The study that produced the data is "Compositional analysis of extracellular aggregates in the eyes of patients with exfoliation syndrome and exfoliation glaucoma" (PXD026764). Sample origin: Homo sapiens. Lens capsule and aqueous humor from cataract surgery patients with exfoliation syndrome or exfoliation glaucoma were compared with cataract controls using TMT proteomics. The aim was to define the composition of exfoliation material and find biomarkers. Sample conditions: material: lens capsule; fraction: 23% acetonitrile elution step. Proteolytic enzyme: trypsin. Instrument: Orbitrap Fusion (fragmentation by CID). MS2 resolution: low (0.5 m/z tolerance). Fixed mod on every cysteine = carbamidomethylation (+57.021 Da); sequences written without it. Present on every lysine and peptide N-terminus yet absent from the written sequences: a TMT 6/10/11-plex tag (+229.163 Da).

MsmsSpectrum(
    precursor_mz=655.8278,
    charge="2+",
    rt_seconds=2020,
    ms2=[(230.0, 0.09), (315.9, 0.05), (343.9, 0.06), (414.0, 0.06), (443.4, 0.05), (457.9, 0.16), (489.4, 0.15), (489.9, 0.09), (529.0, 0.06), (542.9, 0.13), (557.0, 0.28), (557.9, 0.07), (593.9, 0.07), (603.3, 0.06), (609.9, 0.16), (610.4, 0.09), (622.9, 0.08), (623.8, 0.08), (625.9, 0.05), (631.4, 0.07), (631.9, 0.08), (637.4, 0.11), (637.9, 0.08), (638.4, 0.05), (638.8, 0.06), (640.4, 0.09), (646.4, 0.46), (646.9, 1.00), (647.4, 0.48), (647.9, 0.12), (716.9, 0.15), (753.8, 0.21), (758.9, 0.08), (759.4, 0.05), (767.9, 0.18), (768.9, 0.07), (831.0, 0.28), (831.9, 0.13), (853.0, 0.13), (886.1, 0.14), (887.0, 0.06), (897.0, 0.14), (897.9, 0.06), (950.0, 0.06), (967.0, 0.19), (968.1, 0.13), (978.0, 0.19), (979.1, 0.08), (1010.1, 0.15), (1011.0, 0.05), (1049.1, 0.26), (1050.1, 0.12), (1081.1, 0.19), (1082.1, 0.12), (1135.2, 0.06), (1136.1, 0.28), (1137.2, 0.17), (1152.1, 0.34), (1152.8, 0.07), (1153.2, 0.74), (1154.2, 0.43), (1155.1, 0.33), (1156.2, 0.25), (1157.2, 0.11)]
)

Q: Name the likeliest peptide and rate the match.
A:
  NNVCNFASR: 99%

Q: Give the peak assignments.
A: {"y5": 593.9, "y6": 753.8, "y7": 853.0, "y8": 967.0, "b1": 343.9, "b2": 457.9, "b3": 557.0, "b4": 716.9, "b5": 831.0, "b6": 978.0, "b7": 1049.1, "b8": 1136.1, "a3": 529.0, "prec-18^2": 646.9, "prec-17^2": 647.4, "b3 13C": 557.9, "b5 13C": 831.9, "y8 13C": 968.1, "b6 13C": 979.1, "b7 13C": 1050.1, "b8 13C": 1137.2}